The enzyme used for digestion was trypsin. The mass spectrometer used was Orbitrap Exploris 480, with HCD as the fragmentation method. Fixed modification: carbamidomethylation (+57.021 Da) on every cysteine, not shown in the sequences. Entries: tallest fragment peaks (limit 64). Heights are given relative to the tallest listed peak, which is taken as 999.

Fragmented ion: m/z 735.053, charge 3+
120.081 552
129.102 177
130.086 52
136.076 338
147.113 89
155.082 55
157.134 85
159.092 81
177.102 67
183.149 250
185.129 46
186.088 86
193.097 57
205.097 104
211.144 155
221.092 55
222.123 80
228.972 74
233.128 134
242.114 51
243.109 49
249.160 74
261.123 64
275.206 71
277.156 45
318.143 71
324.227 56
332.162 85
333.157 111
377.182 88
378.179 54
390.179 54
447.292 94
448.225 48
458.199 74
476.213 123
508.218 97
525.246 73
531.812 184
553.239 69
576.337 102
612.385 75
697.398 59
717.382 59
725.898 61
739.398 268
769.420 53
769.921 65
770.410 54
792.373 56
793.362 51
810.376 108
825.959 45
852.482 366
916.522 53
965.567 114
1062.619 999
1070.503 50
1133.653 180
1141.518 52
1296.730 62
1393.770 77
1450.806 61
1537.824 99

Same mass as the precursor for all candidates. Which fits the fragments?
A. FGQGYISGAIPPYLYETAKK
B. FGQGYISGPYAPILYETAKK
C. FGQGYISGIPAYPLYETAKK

Selected: B, FGQGYISGPYAPILYETAKK. In terms of matched b and y ions, the counts are 18 for A, 25 for B and 18 for C.

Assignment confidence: 99%
Fragment ions: imm F at 120.081; y1-H2O at 129.102; y1-NH3 at 130.086; imm Y at 136.076; y1 at 147.113; GP internal at 155.082; a2 at 177.102; PI-CO internal at 183.149; GQ internal at 186.088; GY-CO internal at 193.097; b2 at 205.097; PI internal at 211.144; GY internal at 221.092; PY-CO internal at 233.128; SGP internal at 242.114; GQG internal at 243.109; YI-CO internal at 249.160; PY internal at 261.123; y2 at 275.206; YI internal at 277.156; GPY internal at 318.143; PIL internal at 324.227; PYA internal at 332.162; b3 at 333.157; b4 at 390.179; y4 at 447.292; a5 at 525.246; y9^2 at 531.812; b5 at 553.239; y5 at 576.337; y12^2 at 697.398; y13-NH3^2 at 717.382; y13^2 at 725.898; y6 at 739.398; y14^2 at 769.420; y14^2 isotope at 769.921; b8-H2O at 792.373; b8-NH3 at 793.362; b8 at 810.376; y15^2 at 825.959; y7 at 852.482; y8 at 965.567; y9 at 1062.619; b10 at 1070.503; y10 at 1133.653; b11 at 1141.518; y11 at 1296.730; y12 at 1393.770; y13 at 1450.806; y14 at 1537.824